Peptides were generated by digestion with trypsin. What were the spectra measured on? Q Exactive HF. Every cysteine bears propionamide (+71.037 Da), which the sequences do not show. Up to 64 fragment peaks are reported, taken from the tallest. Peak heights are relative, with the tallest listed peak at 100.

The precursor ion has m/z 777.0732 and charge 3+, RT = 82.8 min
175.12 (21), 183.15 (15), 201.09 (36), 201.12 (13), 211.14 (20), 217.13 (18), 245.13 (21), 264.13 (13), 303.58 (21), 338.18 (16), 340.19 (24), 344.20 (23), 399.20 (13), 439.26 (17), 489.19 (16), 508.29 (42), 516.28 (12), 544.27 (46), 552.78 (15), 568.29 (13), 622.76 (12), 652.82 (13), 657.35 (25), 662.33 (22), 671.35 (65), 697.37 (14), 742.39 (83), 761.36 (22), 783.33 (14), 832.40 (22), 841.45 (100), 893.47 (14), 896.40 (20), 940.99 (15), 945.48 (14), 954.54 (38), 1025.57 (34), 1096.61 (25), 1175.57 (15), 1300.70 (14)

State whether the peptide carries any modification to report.
Yes, list oxidation on M9.

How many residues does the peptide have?
It has 22 residues.

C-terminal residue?
R, that is, arginine.

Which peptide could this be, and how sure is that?
EAPFVPIGM(ox)AGFAAIVAYGLYR (0.99)

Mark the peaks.
841.45 y7
742.39 y6
671.35 y5
544.27 b5
508.29 y4
954.54 y8
201.09 b2
1025.57 y9
1096.61 y10
344.20 internal PFV
245.13 internal PF
175.12 y1
211.14 internal PI
217.13 internal PF-CO
338.18 y2
183.15 internal PI-CO
893.47 y17^2
1300.70 y12
516.28 a5

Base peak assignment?
The m/z 841.45 peak is y7, meaning the last 7 residues (VAYGLYR), charge 1+.